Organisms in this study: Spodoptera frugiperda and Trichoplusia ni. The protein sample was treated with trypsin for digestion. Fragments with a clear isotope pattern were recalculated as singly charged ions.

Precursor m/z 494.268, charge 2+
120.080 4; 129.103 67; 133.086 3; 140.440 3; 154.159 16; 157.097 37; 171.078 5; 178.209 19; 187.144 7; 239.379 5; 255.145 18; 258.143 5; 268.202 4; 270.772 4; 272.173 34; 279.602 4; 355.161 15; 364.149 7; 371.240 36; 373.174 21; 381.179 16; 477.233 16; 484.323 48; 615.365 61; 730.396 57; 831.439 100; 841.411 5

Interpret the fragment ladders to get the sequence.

Precursor neutral mass is 986.521 Da (m/z 494.268, charge state 2+).

y fragments, read from the C-terminus, starting with one water and one proton (19.018):
y2 272.173: +253.155 = possibly P + R (order not shown)
y3 371.240: +99.067 = V
y4 484.323: +113.083 = L/I
y5 615.365: +131.042 = M
y6 730.396: +115.031 = D
y7 831.439: +101.043 = T
What remains between the final y ion and the whole peptide (MH+)? 156.09 = possibly R, or G + V (order not shown)

With a proton (1.007) as the starting point, the b ladder from the N-terminus reads:
b? 157.097: +156.090 = possibly R, or G + V (order not shown)
b? 258.143: +101.046 = T
b? 373.174: +115.031 = D

That gives <gap 156.090>TDMLV<gap 253.155>; these steps do not settle the rest. L is written for L/I.

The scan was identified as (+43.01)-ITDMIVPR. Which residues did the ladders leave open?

The gap of 156.090 is (+43.01)-I, calculated 156.090.
The gap of 253.155 is PR, calculated 253.154.
Whole peptide: calculated 986.522 Da, measured 986.521.

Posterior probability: 90%
Peak assignments: y7 at 831.439, a1 at 129.103, y5 at 615.365, y6 at 730.396, y4 at 484.323, b1 at 157.097, y3 at 371.240, y2 at 272.173, b3 at 373.174, y2-NH3 at 255.145, b3-H2O at 355.161, b2 at 258.143